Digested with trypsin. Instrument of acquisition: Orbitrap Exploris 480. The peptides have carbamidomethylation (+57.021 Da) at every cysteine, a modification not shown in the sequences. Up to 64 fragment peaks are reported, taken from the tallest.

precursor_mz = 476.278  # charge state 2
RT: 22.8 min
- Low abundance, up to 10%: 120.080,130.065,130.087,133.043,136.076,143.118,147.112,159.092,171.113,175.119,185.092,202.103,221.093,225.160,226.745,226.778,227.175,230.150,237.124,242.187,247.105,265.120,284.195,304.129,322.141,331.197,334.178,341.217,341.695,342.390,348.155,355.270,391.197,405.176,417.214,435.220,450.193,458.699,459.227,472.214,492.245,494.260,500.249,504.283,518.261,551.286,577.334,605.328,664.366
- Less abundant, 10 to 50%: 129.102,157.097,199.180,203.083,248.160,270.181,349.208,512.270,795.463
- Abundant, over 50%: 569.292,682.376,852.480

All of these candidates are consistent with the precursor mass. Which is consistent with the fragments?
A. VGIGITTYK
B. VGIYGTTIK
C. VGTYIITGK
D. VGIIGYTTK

Option D, VGIIGYTTK. Matched b and y ions per candidate: 8 for A, 7 for B, 4 for C and 11 for D.

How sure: confident
Fragment assignments: 147.112: y1; 248.160: y2; 349.208: y3; 512.270: y4; 569.292: y5; 682.376: y6; 341.695: y6^2; 795.463: y7; 852.480: y8; 157.097: b2; 270.181: b3; 130.087: y1-17; 230.150: y2-18; 331.197: y3-18; 494.260: y4-18; 551.286: y5-18; 664.366: y6-18; 129.102: a2; 242.187: a3; 143.118: internal GI-28; 171.113: internal GI; 199.180: internal II-28; 221.093: internal GY; 227.175: internal II; 237.124: internal YT-28; 247.105: internal YT-18; 265.120: internal YT; 284.195: internal GII; 304.129: internal GYT-18; 322.141: internal GYT; 334.178: internal IGY; 341.217: internal GIIG; 435.220: internal IGYT; 136.076: Y immonium